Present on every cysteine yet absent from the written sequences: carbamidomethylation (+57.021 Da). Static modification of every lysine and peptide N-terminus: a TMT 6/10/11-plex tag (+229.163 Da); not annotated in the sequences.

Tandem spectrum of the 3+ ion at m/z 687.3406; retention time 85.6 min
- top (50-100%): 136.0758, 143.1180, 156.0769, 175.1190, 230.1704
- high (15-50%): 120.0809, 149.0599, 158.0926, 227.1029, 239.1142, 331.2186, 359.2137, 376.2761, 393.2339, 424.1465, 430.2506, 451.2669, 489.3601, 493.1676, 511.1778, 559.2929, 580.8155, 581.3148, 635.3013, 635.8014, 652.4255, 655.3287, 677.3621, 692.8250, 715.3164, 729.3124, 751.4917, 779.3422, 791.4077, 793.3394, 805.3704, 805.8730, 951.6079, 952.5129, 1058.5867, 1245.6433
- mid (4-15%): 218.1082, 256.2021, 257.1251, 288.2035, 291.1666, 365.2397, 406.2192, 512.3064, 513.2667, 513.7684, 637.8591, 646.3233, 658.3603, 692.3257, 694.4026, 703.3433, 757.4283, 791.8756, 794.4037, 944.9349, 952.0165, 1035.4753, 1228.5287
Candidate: YFDRVDEN(deam)NPEYLR (prob. 98%)
Mods: deamidation on N8
Formula: C89[13C]4H135N22[15N]O30
Calculated mass: 2058.9850 Da
Precursor error: +7.3 ppm
Bond coverage: 9 of 13
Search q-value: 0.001
Protein: Alpha-adducin (Add1, Q9QYC0)
Protein positions: 24-37
Residues whose order the peaks leave open: F2-D3, V5-D6, E7-N8, P10-E11
Ions assigned: 120.0809 imm(F) | 136.0758 imm(Y) | 158.0926 y1-NH3 | 175.1190 y1 | 230.1704 whole tag | 288.2035 y2 | 365.2397 a1 | 393.2339 b1 | 406.2192 b4 2+ | 451.2669 y3 | 512.3064 a2 | 513.2667 b6 2+ | 513.7684 b6 2+ 13C | 635.3013 b8 2+ | 635.8014 b8 2+ 13C | 655.3287 b3 | 677.3621 y5 | 692.3257 b9 2+ | 703.3433 y11 2+ | 791.4077 y6 | 794.4037 b4-NH3 | 805.3704 b11 2+ | 805.8730 b11 2+ 13C | 1035.4753 y8

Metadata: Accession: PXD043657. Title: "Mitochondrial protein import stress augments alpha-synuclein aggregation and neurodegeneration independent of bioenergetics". Material from Mus musculus was analysed. Experimental condition: material: spinal cord, Triton X-100 insoluble fraction; extract: 0.5% Triton X-100 insoluble fraction. Proteins were subjected to digestion with trypsin. The mass spectrometer was Orbitrap Fusion Lumos.